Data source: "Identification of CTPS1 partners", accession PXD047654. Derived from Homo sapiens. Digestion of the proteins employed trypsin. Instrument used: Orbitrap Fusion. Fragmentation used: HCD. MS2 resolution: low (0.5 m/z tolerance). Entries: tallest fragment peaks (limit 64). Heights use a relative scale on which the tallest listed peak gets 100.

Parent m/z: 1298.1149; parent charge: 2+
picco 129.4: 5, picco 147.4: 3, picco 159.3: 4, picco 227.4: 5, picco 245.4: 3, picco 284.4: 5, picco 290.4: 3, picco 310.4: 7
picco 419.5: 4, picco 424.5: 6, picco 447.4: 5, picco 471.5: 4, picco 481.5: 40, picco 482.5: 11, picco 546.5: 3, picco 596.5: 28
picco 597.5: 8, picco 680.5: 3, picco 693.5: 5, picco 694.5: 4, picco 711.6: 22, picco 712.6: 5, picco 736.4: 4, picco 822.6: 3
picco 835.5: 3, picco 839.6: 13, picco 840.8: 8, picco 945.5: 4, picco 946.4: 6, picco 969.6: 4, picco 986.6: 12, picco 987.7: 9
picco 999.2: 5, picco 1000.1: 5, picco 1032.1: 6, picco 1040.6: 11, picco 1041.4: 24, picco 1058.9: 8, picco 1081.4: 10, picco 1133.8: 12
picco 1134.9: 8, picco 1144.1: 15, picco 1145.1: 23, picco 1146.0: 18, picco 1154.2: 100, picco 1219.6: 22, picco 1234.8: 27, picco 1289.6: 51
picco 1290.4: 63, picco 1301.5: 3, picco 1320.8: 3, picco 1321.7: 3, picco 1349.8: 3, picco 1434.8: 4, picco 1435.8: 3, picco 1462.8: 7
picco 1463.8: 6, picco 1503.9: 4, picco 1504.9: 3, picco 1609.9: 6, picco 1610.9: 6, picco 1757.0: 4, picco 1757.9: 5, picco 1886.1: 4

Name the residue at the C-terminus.
Lysine, i.e. K.

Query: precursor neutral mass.
From (m/z − 1.00728) × 2 we get 2594.215 Da.

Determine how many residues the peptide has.
22 amino acid residues.

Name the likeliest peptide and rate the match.
SAMPEGYVQERTIFFKDDGNYK
Match confidence: very strong

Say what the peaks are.
147.4 [y1], 310.4 [y2], 424.5 [y3], 481.5 [y4], 596.5 [y5], 711.6 [y6], 839.6 [y7], 986.6 [y8], 1133.8 [y9], 1503.9 [y12], 1040.6 [y17^2+], 159.3 [b2], 290.4 [b3], 736.4 [b7], 835.5 [b8], 1349.8 [b12], 1462.8 [b13], 1609.9 [b14], 1757.0 [b15], 129.4 [y1-H2O], 693.5 [y6-H2O], 822.6 [y7-NH3], 969.6 [y8-NH3], 945.5 [b9-H2O], 946.4 [b9-NH3], 1434.8 [a13], 1289.6 [precursor-H2O^2+], 482.5 [y4 isotope], 597.5 [y5 isotope], 712.6 [y6 isotope], 840.8 [y7 isotope], 987.7 [y8 isotope], 1134.9 [y9 isotope], 1463.8 [b13 isotope], 1504.9 [y12 isotope], 1610.9 [b14 isotope], 1757.9 [b15 isotope]